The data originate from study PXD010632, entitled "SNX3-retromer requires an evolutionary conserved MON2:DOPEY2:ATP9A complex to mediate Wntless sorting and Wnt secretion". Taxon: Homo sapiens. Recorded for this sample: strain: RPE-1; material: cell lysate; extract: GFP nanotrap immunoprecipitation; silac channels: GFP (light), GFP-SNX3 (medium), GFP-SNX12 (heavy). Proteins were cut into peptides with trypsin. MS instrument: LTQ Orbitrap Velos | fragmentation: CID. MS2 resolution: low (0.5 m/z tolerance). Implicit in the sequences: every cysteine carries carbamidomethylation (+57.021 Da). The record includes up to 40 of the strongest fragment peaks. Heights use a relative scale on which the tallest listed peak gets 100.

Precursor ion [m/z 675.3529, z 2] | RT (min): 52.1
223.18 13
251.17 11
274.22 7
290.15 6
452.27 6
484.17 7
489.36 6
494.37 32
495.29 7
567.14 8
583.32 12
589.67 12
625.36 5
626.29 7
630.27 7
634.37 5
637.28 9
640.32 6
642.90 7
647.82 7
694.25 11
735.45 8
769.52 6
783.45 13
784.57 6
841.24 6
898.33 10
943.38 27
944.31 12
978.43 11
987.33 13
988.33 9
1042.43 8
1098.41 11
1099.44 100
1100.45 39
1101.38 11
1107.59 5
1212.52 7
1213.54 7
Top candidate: HIGVCISVANNR(+10.01)
Probability: 50%
Next best: HLGVCISVANNR(+10.01) - 50%
Fragment matches, taking the likeliest candidate: y4 (484.17) | y5 (583.32) | y7 (783.45) | y8 (943.38) | y9 (1042.43) | y10 (1099.44) | y11 (1212.52) | b2 (251.17) | b5 (567.14) | b3-H2O (290.15) | a2 (223.18) | y7 iso1 (784.57) | y8 iso1 (944.31) | y10 iso1 (1100.45) | y11 iso1 (1213.54)